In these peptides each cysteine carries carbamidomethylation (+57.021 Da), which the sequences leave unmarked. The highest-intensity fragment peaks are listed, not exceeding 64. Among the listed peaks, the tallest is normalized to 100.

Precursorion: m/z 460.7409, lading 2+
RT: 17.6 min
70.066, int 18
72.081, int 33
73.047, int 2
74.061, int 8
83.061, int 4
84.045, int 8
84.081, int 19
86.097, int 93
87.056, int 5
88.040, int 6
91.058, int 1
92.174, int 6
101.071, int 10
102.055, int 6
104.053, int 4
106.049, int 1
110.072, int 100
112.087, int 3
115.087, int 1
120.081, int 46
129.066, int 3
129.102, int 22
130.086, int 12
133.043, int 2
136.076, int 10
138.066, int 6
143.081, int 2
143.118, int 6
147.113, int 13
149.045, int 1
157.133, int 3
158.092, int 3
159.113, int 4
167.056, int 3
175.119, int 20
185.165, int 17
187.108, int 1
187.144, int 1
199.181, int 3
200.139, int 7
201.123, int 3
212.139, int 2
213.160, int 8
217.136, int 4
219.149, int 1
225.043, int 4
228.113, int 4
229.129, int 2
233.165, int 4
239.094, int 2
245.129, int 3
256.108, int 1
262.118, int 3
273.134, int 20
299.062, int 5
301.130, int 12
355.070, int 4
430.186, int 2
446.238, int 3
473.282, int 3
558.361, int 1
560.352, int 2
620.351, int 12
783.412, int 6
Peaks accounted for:
mz,ion
175.12,y1
473.28,y4
620.35,y5
783.41,y6
301.13,b2
158.09,y1-NH3
229.13,y2-NH3
430.19,b3-H2O
273.13,a2
262.12,internal FN
446.24,internal FNLA
86.10,immonium L/I
87.06,immonium N
110.07,immonium H
112.09,immonium R-NH3
120.08,immonium F
136.08,immonium Y
Rank 1: HYFNLAR
Estimated probability: 98%
Modified residues: none; Chemical formula: C43H61N13O10; Monoisotopic mass: 919.4664 Da; Intensity explained: 55%; Species: Aliivibrio salmonicida; Neutral mass: 919.467 Da

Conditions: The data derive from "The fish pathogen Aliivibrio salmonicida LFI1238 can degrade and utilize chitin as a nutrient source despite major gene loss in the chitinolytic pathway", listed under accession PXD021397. Species sampled: Aliivibrio salmonicida LFI1238. Experimental condition: strain: LFI1238; medium: minimal medium with 1% beta-chitin as sole carbon source; time: mid-exponential phase. Digestion of the proteins employed trypsin. The fragmentation method was HCD, and the measurements were made on Q Exactive.